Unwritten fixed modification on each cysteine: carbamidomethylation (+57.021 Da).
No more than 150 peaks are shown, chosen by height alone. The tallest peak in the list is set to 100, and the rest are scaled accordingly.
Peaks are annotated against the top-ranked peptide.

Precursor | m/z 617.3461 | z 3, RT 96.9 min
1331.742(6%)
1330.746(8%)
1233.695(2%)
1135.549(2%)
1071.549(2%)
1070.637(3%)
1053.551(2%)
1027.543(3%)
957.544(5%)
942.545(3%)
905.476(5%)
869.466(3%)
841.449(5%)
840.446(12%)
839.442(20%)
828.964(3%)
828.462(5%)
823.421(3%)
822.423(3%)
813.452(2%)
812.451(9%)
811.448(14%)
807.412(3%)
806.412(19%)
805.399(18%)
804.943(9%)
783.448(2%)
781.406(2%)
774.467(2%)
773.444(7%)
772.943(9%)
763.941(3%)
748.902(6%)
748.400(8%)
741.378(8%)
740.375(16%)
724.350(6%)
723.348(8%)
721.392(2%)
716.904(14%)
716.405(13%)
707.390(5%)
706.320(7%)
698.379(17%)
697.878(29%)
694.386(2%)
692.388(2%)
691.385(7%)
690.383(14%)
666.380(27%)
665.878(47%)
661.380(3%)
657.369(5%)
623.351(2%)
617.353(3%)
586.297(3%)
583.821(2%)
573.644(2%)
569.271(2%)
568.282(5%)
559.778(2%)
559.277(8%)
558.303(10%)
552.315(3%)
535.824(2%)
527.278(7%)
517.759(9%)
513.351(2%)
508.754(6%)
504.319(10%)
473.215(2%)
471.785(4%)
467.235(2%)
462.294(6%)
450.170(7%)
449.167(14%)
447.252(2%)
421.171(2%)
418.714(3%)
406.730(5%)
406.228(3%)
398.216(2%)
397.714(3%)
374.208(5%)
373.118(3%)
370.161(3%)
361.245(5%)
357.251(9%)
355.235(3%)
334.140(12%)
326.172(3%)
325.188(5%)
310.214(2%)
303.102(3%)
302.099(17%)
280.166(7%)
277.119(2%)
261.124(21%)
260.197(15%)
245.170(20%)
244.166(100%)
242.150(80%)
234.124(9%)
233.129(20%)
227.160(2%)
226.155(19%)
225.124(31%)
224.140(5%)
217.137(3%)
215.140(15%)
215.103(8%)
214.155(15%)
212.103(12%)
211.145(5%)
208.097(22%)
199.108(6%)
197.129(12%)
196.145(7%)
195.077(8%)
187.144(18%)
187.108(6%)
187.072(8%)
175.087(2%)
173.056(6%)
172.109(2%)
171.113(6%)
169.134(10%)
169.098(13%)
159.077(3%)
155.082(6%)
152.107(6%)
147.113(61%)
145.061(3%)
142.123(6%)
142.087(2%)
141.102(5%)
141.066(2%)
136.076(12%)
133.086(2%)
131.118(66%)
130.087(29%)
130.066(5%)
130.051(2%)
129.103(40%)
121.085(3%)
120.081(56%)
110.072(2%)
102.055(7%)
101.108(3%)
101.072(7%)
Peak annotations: 147.11 y1 | 260.20 y2 | 361.25 y3 | 462.29 y4 | 447.25 y7 2+ | 697.88 y11 2+ | 748.40 y12 2+ | 804.94 y13 2+ | 242.15 b2 | 355.24 b3 | 716.41 b6 | 957.54 b8 | 129.10 y1-H2O | 130.09 y1-NH3 | 1070.64 y9-CH4SO | 1233.70 y10-CH4SO | 1330.75 y11-CH4SO | 665.88 y11-CH4SO 2+ | 772.94 y13-CH4SO 2+ | 224.14 b2-H2O | 225.12 b2-NH3 | 214.16 a2 | 374.21 int(PYI) | 805.40 int(PYIQRM[+15.9949]) | 101.07 imm. Q | 101.11 imm. K | 136.08 imm. Y | 666.38 y11-CH4SO 2+ 13C | 698.38 y11 2+ 13C | 748.90 y12 2+ 13C | 773.44 y13-CH4SO 2+ 13C | 1331.74 y11-CH4SO 13C
Leading candidate: LQLTPYIQRM[+15.9949]QTTIK
Confidence: 0.99
Elemental formula: C82H140N22O24S
Precursor mass error: +1.8 ppm
Bonds covered: 9 of 14
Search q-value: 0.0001
Protein: Apolipoprotein A-IV (Apoa4, P06728)
Residues whose order the peaks leave open: L1-Q2, P5-Y6, I7-Q8, R9-Q11

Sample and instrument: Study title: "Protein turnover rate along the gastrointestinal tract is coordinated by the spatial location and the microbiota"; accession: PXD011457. Sample origin: Mus musculus. The proteins underwent trypsin digestion. Peptides were fragmented with HCD.